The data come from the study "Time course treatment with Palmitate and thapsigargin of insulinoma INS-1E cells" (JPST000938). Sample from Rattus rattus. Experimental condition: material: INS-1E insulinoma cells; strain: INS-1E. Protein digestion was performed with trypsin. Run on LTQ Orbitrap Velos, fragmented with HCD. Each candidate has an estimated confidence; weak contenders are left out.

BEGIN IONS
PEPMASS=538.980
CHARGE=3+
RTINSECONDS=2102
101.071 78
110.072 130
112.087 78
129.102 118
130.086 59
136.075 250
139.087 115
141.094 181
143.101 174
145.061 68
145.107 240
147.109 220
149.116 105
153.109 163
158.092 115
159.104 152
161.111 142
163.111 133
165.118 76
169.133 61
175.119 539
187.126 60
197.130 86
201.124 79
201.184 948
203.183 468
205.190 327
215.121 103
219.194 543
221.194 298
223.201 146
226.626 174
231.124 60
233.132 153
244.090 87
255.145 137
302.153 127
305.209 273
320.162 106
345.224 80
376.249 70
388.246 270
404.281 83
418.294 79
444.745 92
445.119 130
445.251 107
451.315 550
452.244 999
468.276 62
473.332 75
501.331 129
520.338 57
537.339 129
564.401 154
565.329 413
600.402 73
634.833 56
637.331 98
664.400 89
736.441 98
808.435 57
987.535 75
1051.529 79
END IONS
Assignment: (+304.21)-M(+15.99)LVSGAGDIK(+304.21)
Confidence in the match: 99%
Theoretical neutral mass: 1613.9272 Da
Intensity explained: 28%
Cleavages seen: 7 of 9
Precursor neutral mass: 1613.918 Da
Explained peaks:
m/z 451.315: y_1 +K(+304.21)
m/z 564.401: y_2 +I
m/z 736.441: y_4 +GD
m/z 452.244: b_1 +(+304.21)-M(+15.99)
m/z 565.329: b_2 +L
m/z 664.400: b_3 +V
m/z 808.435: b_5 +SG
m/z 1051.529: b_8 +AGD
m/z 501.331: b_2-64
m/z 600.402: b_3-64
m/z 987.535: b_8-64
m/z 537.339: a_2
m/z 244.090: internal AGD
m/z 305.209: whole tag